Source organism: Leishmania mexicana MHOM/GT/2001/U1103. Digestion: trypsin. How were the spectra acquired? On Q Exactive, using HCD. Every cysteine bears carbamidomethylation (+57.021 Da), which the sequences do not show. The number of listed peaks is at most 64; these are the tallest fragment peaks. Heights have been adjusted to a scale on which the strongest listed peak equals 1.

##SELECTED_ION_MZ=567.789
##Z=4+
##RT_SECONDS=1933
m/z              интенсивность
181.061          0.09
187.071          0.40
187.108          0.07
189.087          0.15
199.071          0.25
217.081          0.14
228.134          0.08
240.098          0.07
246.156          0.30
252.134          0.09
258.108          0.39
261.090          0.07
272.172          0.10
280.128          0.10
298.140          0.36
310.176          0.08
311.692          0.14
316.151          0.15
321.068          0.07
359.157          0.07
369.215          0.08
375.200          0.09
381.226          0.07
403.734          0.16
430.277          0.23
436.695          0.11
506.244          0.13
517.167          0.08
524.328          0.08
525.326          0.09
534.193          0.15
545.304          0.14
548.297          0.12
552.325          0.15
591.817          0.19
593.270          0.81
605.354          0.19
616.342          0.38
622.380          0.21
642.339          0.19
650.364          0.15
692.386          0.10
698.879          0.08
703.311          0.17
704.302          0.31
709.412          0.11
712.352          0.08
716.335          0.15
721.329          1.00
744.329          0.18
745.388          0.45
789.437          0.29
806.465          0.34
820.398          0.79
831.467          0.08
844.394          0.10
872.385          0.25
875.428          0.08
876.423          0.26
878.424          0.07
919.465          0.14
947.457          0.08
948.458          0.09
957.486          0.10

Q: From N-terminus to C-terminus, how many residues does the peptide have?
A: 20 residues.

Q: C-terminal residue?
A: The residue is arginine (R).

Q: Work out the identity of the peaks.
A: 272.17 (y2 +PR); 525.33 (y4 +PR); 622.38 (y5 +P); 311.69 (y5(2+)); 709.41 (y6 +S); 806.47 (y7 +P); 403.73 (y7(2+)); 548.30 (y10(2+) +TST); 591.82 (y11(2+) +S); 642.34 (y12(2+) +T); 698.88 (y13(2+) +L); 321.07 (b2 +CC); 534.19 (b4 +GR); 744.33 (b6 +PL); 872.39 (b7 +Q); 436.70 (b7(2+)); 605.35 (y5-NH3); 692.39 (y6-NH3); 789.44 (y7-NH3); 517.17 (b4-NH3); 716.34 (a6); 844.39 (a7)

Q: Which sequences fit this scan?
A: {"CCGRPLQLTSTSTPSPPRPR": 0.99}
Likely also present: ESVVQSMEAR (2+), giving 217.08 (b2); 246.16 (y2); 316.15 (b3); 375.20 (y3); 593.27 (y5); 721.33 (y6); 820.40 (y7); 919.47 (y8)